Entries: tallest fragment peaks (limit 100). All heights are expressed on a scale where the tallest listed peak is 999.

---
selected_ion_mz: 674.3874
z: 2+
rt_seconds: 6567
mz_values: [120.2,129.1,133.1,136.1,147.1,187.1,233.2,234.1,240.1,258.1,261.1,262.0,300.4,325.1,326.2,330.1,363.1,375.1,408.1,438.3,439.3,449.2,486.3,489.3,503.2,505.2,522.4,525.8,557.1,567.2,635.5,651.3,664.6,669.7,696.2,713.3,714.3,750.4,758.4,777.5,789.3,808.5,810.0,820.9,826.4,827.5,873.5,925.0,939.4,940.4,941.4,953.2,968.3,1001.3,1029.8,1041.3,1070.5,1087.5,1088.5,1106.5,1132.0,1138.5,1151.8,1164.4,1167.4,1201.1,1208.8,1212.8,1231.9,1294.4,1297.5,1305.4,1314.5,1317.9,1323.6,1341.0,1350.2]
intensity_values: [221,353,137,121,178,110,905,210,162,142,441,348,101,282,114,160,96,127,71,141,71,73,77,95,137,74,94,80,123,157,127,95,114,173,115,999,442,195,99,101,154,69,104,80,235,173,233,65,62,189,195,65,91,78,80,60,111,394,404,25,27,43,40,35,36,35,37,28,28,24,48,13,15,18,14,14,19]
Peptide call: FLFNLPLNIEK
Match confidence: 0.99
Modified residues: none
Formula: C66H102N14O16
Calculated monoisotopic mass: 1346.7598 Da
Precursor error: +0.3 ppm
Matched intensity: 46%
Cleavages seen: 6 of 10
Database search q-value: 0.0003
Order not shown by the fragments: F1-L2, P6-L7, N8-E10
Annotated peaks: y1-H2O (129.1) | y1 (147.1) | a2 (233.2) | y2-H2O (258.1) | b2 (261.1) | b3 (408.1) | y4-NH3 (486.3) | y4 (503.2) | b4-NH3 (505.2) | y6-NH3 (696.2) | y6 (713.3) | y6 isotope (714.3) | y7-H2O (808.5) | y7 (826.4) | y8 (940.4) | b8-H2O (941.4) | y9-NH3 (1070.5) | y9 (1087.5)

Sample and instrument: This one is from Xenopus laevis. Experimental condition: material: egg extract; extract: biotinylated H3.3 N-terminal tail peptide pull-down, streptavidin beads. Enzyme used for proteolysis: trypsin. Measured on Orbitrap Fusion (HCD). Expect fragment mass errors of up to 0.5 m/z.